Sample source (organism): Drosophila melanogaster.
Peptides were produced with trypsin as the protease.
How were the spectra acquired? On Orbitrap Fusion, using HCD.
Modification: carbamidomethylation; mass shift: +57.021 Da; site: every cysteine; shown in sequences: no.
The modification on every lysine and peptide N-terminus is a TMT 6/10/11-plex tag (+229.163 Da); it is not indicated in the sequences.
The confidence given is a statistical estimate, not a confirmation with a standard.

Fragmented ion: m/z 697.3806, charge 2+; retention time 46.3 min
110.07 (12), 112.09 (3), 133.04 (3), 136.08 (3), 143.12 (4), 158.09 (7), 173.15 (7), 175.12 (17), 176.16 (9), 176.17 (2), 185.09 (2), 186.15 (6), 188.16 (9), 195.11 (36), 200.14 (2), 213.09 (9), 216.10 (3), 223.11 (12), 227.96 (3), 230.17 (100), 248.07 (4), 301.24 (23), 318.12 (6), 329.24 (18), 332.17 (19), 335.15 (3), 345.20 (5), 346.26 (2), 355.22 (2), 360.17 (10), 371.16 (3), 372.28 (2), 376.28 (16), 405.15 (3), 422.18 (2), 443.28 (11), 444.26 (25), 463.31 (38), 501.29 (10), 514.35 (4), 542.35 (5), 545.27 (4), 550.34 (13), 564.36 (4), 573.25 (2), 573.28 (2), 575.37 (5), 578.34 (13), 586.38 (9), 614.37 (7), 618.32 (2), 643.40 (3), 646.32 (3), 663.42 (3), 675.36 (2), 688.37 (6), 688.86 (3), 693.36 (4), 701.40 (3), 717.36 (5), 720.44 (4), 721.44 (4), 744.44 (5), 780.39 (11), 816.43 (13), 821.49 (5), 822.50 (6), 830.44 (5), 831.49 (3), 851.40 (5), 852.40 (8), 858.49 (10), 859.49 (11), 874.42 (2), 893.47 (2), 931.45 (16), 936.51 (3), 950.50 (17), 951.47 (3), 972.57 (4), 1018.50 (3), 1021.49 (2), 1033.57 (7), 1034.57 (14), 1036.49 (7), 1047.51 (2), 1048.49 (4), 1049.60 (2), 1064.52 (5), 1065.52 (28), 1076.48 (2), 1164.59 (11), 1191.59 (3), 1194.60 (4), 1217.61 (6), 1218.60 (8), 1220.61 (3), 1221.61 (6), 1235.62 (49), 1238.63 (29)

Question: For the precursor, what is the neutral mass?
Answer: With 1.00728 as the proton mass, (m/z − 1.00728) × 2 = 1392.747 Da.

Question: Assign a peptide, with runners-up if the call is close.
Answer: VDGISDDSK
Assignment confidence: secure

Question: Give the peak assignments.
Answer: 376.28 -> y1+; 463.31 -> y2+; 578.34 -> y3+; 693.36 -> y4+; 780.39 -> y5+; 893.47 -> y6+; 950.50 -> y7+; 1065.52 -> y8+; 329.24 -> b1+; 444.26 -> b2+; 501.29 -> b3+; 614.37 -> b4+; 701.40 -> b5+; 816.43 -> b6+; 931.45 -> b7+; 1018.50 -> b8+; 1047.51 -> y8-H2O+; 1048.49 -> y8-NH3+; 301.24 -> a1+; 586.38 -> a4+; 688.37 -> prec-H2O++; 688.86 -> prec-NH3++; 230.17 -> whole tag

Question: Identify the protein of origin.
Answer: GH16429p (RagC-D, Q7K519), residues 159 to 167.